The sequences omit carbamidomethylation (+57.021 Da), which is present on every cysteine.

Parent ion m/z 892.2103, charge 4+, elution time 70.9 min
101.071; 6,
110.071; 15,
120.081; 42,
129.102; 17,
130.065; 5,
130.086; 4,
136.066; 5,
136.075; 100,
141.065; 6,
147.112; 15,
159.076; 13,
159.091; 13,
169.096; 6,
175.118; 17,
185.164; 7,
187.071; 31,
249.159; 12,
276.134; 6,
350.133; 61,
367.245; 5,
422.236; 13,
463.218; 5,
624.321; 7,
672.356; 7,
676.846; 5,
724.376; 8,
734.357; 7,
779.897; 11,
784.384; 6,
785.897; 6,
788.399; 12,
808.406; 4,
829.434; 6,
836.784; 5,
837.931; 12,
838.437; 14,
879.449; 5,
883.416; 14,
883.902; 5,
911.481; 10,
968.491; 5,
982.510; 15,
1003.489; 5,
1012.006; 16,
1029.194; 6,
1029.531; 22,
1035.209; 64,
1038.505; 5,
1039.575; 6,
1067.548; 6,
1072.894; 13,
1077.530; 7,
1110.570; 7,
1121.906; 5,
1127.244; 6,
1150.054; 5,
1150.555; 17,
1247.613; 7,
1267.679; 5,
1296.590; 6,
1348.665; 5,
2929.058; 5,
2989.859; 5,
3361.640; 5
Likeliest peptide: GEYLPLRPLPMFESNFVQVTHQGGPVFVNHR
How sure: almost certain
Alternatives: none found
Chemical formula: C164H245N45O43S | Calculated monoisotopic mass: 3564.8089 Da | Precursor mass error: +0.9 ppm | Matched intensity: 69%
Peak labels:
| m/z | ion |
|---|---|
| 101.07 | imm. Q |
| 110.07 | imm. H |
| 120.08 | imm. F |
| 136.08 | imm. Y |
| 159.08 | a2 |
| 175.12 | y1 |
| 187.07 | b2 |
| 350.13 | b3 |
| 367.25 | internal PLR |
| 463.22 | b4 |
| 624.32 | y11++ |
| 672.36 | y5 |
| 724.38 | y13++ |
| 779.90 | y14-NH3++ |
| 788.40 | y14++ |
| 829.43 | y15-NH3++ |
| 837.93 | y15++ |
| 838.44 | y15++ 13C |
| 911.48 | y16++ |
| 968.49 | y17++ |
| 982.51 | y9 |
| 1003.49 | y18-NH3++ |
| 1012.01 | y18++ |
| 1035.21 | y27+++ |
| 1039.58 | b9 |
| 1067.55 | y19-H2O++ |
| 1072.89 | y28+++ |
| 1110.57 | y10 |
| 1127.24 | y29+++ |
| 1150.05 | y20++ |
| 1247.61 | y11 |
| 1267.68 | b11 |
| 1348.67 | y12 |

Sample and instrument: Biological source: Homo sapiens. Sample details: material: ejaculated spermatozoa. Peptides were generated by digestion with trypsin. Fragmentation = HCD.